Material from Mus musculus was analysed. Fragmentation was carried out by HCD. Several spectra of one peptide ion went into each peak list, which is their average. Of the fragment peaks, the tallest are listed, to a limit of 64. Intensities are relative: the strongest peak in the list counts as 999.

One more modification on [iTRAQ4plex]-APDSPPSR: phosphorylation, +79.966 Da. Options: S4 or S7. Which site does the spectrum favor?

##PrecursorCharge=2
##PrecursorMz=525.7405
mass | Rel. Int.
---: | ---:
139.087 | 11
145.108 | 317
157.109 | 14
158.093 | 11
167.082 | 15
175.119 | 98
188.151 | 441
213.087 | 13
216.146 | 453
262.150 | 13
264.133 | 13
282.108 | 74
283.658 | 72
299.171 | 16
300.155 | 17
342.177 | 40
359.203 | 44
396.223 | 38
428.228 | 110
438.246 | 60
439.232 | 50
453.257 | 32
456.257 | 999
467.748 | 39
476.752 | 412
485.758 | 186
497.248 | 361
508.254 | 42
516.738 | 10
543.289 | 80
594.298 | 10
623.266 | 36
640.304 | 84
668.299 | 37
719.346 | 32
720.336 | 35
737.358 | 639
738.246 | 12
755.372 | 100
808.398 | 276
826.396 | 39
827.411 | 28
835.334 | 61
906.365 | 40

When tested against y2 at 262.150, y3 at 359.203 and y4 at 456.257, the placement at S4 holds and the placement at S7 does not. The modification is assigned to S4: [iTRAQ4plex]-APDS[Phospho]PPSR.

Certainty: 99%
Ions assigned:
  175.119 y1
  262.150 y2
  359.203 y3
  456.257 y4
  835.334 y7
  216.146 b1
  428.228 b3
  157.109 y1-H2O
  158.093 y1-NH3
  342.177 y3-NH3
  438.246 y4-H2O
  439.232 y4-NH3
  640.304 y6-H3PO4
  737.358 y7-H3PO4
  497.248 b4-H3PO4
  594.298 b5-H3PO4
  188.151 a1
  476.752 parent-H3PO4 2+
  516.738 parent-H2O 2+
  213.087 internal PD
  145.108 cleaved tag